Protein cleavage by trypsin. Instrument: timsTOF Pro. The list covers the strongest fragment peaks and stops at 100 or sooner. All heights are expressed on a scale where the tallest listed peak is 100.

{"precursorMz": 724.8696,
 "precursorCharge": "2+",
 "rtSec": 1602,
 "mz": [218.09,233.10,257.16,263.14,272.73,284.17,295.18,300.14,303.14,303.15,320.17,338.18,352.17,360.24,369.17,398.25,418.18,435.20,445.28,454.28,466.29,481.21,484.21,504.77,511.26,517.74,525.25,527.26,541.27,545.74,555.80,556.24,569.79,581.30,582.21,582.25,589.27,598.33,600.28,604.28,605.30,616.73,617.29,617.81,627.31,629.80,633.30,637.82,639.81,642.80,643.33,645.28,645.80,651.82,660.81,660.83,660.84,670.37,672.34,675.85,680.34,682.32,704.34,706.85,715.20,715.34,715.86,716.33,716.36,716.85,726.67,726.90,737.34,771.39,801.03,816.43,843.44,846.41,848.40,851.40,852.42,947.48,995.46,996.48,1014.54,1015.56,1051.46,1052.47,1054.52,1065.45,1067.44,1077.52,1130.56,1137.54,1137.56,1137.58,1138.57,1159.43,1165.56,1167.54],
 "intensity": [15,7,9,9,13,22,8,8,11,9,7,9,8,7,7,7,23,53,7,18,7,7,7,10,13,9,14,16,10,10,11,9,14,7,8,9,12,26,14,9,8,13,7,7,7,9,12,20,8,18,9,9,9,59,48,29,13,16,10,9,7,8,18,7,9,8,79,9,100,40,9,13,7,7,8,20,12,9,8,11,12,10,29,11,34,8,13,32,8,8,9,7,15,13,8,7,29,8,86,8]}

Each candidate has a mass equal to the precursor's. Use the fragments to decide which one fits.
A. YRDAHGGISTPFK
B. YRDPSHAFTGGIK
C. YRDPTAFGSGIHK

Choice C (YRDPTAFGSGIHK). Match counts for b and y ions: 5 for A, 5 for B and 15 for C.

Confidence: 0.99
Peak assignments: 284.17 y2, 303.14 b2-17, 320.17 b2, 418.18 b3-17, 435.20 b3, 454.28 y4, 517.74 b10-18^2, 581.30 y6-17, 598.33 y6, 633.30 b5, 643.33 y12^2, 651.82 b12^2, 704.34 b6, 715.86 precursor-18^2, 716.36 precursor-17^2, 816.43 y8, 851.40 b7, 995.46 b9, 1014.54 y10, 1052.47 b10, 1137.58 a11, 1165.56 b11